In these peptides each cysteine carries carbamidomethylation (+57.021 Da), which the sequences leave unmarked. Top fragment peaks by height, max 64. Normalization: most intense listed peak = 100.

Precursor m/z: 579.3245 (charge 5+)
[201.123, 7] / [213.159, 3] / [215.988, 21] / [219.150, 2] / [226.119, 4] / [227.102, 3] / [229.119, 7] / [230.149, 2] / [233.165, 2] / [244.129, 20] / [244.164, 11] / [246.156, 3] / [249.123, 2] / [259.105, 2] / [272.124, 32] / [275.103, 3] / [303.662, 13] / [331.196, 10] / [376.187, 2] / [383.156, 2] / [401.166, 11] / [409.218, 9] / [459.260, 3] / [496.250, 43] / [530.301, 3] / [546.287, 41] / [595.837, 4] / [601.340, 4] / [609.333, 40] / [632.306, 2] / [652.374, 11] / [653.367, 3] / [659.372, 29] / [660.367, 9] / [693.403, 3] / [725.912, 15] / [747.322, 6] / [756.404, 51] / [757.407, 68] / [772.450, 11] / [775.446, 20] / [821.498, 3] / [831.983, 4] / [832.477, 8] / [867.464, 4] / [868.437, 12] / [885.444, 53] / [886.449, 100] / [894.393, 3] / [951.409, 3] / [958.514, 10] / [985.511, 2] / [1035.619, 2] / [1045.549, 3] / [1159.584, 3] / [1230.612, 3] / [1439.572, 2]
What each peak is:
- 244.16: y2
- 331.20: y3
- 459.26: y4
- 546.29: y5
- 659.37: y6
- 772.45: y7
- 958.51: y9
- 1045.55: y10
- 1159.58: y11
- 1230.61: y12
- 230.15: b2
- 693.40: b6
- 821.50: b7
- 595.84: b11(2+)
- 652.37: b12(2+)
- 725.91: b13(2+)
- 775.45: b14(2+)
- 831.98: b15(2+)
- 259.11: internal NSG
- 832.48: b15(2+) isotope
Leading candidate: TKVNHLKNPSALFVIANSGELLSQSPK, 0.99
Theoretical neutral mass: 2891.5869 Da
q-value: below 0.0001
From protein: Siderophore ABC transporter substrate-binding protein (IGS65_003235, A0AAX1K482)
Location: 204-230
Protein's organism: Streptococcus mutans
Observed mass: 2891.586 Da
Further peaks fit a co-eluting peptide: DGVEFLSYAR (2+, m/z 578.79): y2 246.16, b3 272.12, b4 401.17, y3 409.22, y4 496.25, y5 609.33, y6 756.40, y7 885.44

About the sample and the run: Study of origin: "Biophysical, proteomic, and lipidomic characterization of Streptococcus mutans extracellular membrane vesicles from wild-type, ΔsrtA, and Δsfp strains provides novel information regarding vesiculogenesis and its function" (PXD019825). Taxon: Streptococcus mutans serotype C. Conditions of this sample: material: cytoplasmic membrane; medium: Terleckyj defined medium; genotype: wild type. The sample was digested using trypsin. Acquired on Q Exactive HF.